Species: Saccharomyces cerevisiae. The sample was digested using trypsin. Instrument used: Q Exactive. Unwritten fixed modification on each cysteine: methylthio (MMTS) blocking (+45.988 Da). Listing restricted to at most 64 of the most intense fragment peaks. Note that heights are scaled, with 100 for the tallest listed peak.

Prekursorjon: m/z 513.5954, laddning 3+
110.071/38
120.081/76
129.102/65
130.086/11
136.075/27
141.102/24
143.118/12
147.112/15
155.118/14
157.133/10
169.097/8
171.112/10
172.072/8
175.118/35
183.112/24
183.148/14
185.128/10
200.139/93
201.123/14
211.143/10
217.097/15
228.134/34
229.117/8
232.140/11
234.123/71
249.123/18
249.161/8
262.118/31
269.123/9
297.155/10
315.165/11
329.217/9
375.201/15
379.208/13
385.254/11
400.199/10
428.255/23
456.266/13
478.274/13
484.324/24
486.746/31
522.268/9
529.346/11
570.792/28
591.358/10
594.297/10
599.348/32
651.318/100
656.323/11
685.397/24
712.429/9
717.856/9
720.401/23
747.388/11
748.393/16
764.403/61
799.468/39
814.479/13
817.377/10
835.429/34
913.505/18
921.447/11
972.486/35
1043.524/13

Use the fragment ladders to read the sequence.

Given a precursor m/z of 513.5954 and a charge of 3+, the neutral mass equals 1537.764 Da.

y ladder, starting at 19.018 for water plus a proton, read from the C-terminus:
y1 175.118: +156.100 = R
y2 232.140: +57.022 = G
y3 379.208: +147.068 = F
y4 478.274: +99.066 = V
y5 591.358: +113.084 = L/I
y6 720.401: +129.043 = E
y7 835.429: +115.028 = D
y8 972.486: +137.057 = H
y9 1043.524: +71.038 = A
Delta mass, final y ion to intact peptide (MH+): 495.25 = a gap, left open

Sequence with mass gaps: {495.25}AHDELVFGR. Each L may be isoleucine.

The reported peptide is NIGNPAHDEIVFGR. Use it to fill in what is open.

495.25 Da is NIGNP, whose residues add up to 495.244.
Its calculated mass is 1537.764 Da, and the precursor gives 1537.764.

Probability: 99%
Assignments: 110.07 imm H; 120.08 imm F; 175.12 y1; 200.14 a2; 228.13 b2; 232.14 y2; 269.12 internal-GNP; 379.21 y3; 478.27 y4; 486.75 y8++; 522.27 y9++; 570.79 y10++; 591.36 y5; 656.32 y12++; 720.40 y6; 835.43 y7; 972.49 y8; 1043.52 y9